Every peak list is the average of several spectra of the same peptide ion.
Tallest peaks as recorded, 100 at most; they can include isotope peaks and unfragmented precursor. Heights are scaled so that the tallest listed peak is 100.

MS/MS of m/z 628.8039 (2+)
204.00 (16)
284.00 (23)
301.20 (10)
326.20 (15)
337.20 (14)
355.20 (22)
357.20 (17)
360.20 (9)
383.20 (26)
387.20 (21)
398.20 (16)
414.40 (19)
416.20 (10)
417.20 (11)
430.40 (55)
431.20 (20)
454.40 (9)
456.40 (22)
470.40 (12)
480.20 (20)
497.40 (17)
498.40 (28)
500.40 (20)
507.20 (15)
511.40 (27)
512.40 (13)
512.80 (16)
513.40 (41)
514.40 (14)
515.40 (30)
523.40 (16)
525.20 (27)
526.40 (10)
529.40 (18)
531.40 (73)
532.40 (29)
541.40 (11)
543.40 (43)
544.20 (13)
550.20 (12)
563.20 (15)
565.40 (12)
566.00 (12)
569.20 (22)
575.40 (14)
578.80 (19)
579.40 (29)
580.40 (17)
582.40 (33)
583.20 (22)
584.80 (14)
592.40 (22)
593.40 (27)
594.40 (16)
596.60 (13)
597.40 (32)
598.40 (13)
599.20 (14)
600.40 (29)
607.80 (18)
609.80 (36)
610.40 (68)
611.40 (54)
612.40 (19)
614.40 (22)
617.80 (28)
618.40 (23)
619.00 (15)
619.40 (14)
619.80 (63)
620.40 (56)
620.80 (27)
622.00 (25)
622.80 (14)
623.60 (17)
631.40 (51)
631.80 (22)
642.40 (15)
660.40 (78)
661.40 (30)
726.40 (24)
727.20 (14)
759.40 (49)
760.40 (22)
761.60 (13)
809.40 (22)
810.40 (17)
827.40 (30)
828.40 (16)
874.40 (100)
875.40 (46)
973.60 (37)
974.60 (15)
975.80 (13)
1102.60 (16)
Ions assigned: 430.40: y4; 531.40: y5; 660.40: y6; 759.40: y7; 874.40: y8; 973.60: y9; 1102.60: y10; 383.20: b4; 498.40: b5; 597.40: b6; 726.40: b7; 827.40: b8; 480.20: b5-18; 579.40: b6-18; 809.40: b8-18; 355.20: a4; 470.40: a5; 619.80: precursor-18^2; 431.20: y4 isotope; 532.40: y5 isotope; 598.40: b6 isotope; 661.40: y6 isotope; 760.40: y7 isotope; 828.40: b8 isotope; 875.40: y8 isotope; 974.60: y9 isotope
Leading candidate: GPEVDVETPEGK 99%
Molecular formula: C53H85N13O22
Calculated mass: 1255.5932 Da
Explained intensity: 39%
Residues the ladder does not order: G1-P2, P9-K12

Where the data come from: The sample comes from Danio rerio. Fragmentation = CID. MS2 resolution: low (0.5 m/z tolerance).